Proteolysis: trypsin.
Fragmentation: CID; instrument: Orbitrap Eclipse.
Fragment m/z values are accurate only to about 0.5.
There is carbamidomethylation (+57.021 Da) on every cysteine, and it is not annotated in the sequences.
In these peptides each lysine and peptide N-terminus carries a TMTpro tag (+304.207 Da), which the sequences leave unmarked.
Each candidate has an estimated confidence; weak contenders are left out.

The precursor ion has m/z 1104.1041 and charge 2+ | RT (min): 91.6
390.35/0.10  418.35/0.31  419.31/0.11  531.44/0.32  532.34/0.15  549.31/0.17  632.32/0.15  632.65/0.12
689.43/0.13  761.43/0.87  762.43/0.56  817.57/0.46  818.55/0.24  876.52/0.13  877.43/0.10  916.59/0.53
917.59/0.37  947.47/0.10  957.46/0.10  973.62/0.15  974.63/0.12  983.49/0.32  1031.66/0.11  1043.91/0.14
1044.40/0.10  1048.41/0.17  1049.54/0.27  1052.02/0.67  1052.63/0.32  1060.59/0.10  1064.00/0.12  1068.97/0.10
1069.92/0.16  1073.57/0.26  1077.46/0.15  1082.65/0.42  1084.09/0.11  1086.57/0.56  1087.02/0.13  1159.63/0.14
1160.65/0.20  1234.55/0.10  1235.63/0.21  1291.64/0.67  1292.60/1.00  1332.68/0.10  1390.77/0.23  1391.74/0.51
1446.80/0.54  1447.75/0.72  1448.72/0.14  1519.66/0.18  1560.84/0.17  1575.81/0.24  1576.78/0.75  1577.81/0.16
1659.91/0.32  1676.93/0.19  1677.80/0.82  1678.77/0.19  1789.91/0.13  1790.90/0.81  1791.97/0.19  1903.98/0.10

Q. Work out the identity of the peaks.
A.
390.35  a1
418.35  b1
419.31  b1 iso1
531.44  b2
532.34  b2 iso1
549.31  y5
632.32  b3
689.43  b4
761.43  y7
762.43  y7 iso1
817.57  b5
818.55  b5 iso1
876.52  y8
916.59  b6
917.59  b6 iso1
947.47  y9
973.62  b7
1159.63  b9 or y11-H2O
1160.65  y11-NH3
1234.55  y12
1291.64  y13
1390.77  y14
1446.80  b12
1575.81  y16
1676.93  y17
1789.91  y18

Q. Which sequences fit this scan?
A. LLTGQVGGETADLVSGMVR (secure)